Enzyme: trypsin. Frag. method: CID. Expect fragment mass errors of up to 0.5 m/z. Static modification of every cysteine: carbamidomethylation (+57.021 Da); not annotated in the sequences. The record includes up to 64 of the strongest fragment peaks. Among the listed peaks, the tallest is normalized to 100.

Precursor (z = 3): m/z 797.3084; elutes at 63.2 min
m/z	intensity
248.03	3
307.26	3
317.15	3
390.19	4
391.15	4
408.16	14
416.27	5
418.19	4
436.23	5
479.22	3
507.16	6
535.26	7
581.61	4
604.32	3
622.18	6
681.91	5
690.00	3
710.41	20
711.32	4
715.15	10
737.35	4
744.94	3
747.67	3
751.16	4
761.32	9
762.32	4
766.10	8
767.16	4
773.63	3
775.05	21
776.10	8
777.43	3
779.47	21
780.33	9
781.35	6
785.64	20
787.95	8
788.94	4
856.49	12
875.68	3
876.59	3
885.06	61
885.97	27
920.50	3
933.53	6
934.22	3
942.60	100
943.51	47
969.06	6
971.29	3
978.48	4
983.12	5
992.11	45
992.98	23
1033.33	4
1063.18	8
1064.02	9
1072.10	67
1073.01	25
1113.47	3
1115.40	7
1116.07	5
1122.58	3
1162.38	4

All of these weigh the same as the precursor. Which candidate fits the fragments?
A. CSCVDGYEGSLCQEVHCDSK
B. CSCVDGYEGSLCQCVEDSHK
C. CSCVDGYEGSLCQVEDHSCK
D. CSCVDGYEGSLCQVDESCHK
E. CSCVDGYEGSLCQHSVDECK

(E)

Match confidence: 0.99
Identified fragments: y2+ 307.26; y3+ 436.23; y6+ 737.35; y9+ 1162.38; y11++ 681.91; y12++ 710.41; y13++ 775.05; y14++ 856.49; y15++ 885.06; y16++ 942.60; y17++ 992.11; y18++ 1072.10; y18+++ 715.15; b2+ 248.03; b3+ 408.16; b4+ 507.16; b5+ 622.18; b8+ 971.29; b16++ 920.50; b19++ 1122.58; y3-H2O+ 418.19; y13-H2O++ 766.10; b3-H2O+ 390.19